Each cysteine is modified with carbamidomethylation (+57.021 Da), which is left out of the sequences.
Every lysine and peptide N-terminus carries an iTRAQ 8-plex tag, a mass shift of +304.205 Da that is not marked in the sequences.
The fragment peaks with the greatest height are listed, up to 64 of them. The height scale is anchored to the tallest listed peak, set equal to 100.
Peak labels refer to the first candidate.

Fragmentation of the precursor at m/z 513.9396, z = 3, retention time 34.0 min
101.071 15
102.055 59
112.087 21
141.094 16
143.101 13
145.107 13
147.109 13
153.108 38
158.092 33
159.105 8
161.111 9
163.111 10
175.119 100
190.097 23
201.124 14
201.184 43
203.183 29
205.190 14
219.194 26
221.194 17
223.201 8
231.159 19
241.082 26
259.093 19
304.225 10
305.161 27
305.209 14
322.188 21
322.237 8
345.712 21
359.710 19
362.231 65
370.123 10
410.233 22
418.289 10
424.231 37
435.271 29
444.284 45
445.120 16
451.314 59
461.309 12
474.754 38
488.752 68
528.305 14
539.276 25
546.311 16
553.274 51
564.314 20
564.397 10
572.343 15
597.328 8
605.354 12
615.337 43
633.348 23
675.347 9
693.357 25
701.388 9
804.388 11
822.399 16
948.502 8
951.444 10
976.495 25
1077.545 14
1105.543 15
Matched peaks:
imm. Q: 101.07
imm. E: 102.06
imm. R-NH3: 112.09
y1-NH3: 158.09
y1: 175.12
b1²⁺: 231.16
y2-NH3: 305.16
whole tag: 305.21
y2: 322.19
b3²⁺: 359.71
b4²⁺: 424.23
y3: 435.27
b1: 461.31
b5²⁺: 488.75
y4-H2O: 546.31
b6²⁺: 553.27
y4: 564.31
b2-NH3: 572.34
y5-H2O: 675.35
y5: 693.36
b3-NH3: 701.39
y6-H2O: 804.39
y6: 822.40
a5: 948.50
y7: 951.44
b5: 976.50
a6: 1077.55
b6: 1105.54
Leading candidate: RQEEEELFR - 99%
Modifications: only the fixed ones
Theoretical neutral mass: 1538.7996 Da
Precursor mass error: -1.7 ppm
Backbone bonds with an ion: 8 of 8
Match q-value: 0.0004
Source protein: GRB10 interacting GYF protein 1 (Gigyf1, A0ABK0LD97)
Observed mass: 1538.797 Da

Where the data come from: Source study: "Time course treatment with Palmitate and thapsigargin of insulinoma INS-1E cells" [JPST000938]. Sample organism: Rattus rattus. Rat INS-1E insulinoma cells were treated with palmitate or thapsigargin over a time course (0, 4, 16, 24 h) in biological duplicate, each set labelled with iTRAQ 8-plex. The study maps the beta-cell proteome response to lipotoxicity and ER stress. Experimental condition: material: INS-1E insulinoma cells; strain: INS-1E. Digestion of the proteins employed trypsin. Fragmentation by HCD; spectra measured on LTQ Orbitrap Velos.